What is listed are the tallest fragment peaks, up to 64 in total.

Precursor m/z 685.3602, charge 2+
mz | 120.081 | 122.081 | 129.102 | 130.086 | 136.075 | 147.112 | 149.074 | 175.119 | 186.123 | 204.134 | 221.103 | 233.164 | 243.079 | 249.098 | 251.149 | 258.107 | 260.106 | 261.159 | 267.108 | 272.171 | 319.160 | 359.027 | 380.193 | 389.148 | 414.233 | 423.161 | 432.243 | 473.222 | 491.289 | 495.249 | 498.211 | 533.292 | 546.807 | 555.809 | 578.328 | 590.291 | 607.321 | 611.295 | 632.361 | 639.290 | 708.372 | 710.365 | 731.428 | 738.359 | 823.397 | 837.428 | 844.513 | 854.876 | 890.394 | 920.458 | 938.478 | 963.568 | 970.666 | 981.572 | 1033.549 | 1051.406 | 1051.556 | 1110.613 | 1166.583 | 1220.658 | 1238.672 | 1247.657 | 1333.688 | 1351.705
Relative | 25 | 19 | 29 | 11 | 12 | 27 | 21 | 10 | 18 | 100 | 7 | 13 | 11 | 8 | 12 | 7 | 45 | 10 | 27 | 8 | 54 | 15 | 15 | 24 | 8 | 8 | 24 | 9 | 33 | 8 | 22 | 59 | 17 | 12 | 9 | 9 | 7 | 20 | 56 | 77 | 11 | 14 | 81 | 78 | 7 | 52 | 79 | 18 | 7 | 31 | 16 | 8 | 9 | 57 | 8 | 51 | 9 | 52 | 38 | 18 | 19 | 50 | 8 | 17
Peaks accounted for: 147.112 [y1 +K]; 204.134 [y2 +G]; 319.160 [y3 +D]; 432.243 [y4 +L]; 533.292 [y5 +T]; 632.361 [y6 +V]; 731.428 [y7 +V]; 844.513 [y8 +L]; 981.572 [y9 +H]; 491.289 [y9++]; 1110.613 [y10 +E]; 555.809 [y10++]; 1238.672 [y11 +Q]; 260.106 [b2 +MQ]; 389.148 [b3 +E]; 639.290 [b5 +HL]; 738.359 [b6 +V]; 837.428 [b7 +V]; 938.478 [b8 +T]; 1051.556 [b9 +L]; 1166.583 [b10 +D]; 129.102 [y1-H2O]; 130.086 [y1-NH3]; 186.123 [y2-H2O]; 414.233 [y4-H2O]; 963.568 [y9-H2O]; 546.807 [y10-H2O++]; 1220.658 [y11-H2O]; 243.079 [b2-NH3]; 920.458 [b8-H2O]; 1033.549 [b9-H2O]; 611.295 [a5]; 710.365 [a6]; 249.098 [int(EH-H2O)]; 251.149 [int(HL)]; 258.107 [int(QE)]; 267.108 [int(EH)]; 380.193 [int(EHL)]
Candidate: MQEHLVVTLDGK - 99%
Modifications: none | Chemical formula: C59H100N16O19S | Theoretical neutral mass: 1368.7071 Da | Precursor error: -0.9 ppm | Share of listed intensity explained: 76% | Cleavages seen: 11 of 11 | Measured neutral mass: 1368.706 Da | Residues whose order the peaks leave open: none

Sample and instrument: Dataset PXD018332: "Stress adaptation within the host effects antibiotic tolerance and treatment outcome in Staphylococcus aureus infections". This one is from Staphylococcus aureus. Sample details: extract: insoluble protein fraction, trypsin digest. Proteolytic enzyme: trypsin. The instrument in this experiment was Q Exactive.